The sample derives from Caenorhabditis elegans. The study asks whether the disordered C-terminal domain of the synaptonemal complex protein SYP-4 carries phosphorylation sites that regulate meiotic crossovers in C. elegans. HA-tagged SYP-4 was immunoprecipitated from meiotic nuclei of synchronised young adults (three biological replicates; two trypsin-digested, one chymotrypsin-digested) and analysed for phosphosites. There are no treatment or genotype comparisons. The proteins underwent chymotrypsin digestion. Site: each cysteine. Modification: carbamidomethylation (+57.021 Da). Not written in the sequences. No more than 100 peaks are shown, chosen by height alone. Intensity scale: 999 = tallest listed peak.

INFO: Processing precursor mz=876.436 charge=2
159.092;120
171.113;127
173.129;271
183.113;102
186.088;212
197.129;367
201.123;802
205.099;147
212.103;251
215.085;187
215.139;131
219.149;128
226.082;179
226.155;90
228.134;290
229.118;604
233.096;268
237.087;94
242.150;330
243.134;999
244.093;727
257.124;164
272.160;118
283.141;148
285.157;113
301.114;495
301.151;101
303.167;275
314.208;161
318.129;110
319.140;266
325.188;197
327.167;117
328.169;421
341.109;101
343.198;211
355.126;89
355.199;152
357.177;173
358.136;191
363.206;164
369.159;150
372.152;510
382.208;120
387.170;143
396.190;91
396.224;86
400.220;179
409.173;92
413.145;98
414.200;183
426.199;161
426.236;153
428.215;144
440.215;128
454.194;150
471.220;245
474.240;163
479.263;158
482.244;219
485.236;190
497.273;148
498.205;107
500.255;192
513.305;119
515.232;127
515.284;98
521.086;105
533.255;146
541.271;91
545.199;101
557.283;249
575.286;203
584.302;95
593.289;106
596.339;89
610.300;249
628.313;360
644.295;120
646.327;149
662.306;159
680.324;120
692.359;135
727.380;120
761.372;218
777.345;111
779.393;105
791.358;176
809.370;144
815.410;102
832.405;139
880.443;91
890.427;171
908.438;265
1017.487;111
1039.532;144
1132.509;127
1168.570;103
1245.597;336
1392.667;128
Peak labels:
- 201.123: a2
- 229.118: b2
- 243.134: y2-H2O
- 257.124: int(GQA)
- 301.114: int(DGQ)
- 318.129: int(TTD)
- 372.152: int(DGQA)
- 396.190: b4-H2O
- 414.200: b4
- 428.215: int(QAVE)
- 485.236: b5
- 584.302: b6
- 1039.532: y9
- 1168.570: y10
- 1245.597: b12
- 1392.667: b13
Best match: IDGQAVESKTTDFVEL (90%)
Modified residues: none; Molecular formula: C76H122N18O29; Calculated monoisotopic mass: 1750.8625 Da; Source protein: Probable methylmalonate-semialdehyde/malonate-semialdehyde dehydrogenase [acylating], mitochondrial (alh-8, P52713); Location: 34-49; Neutral mass: 1750.857 Da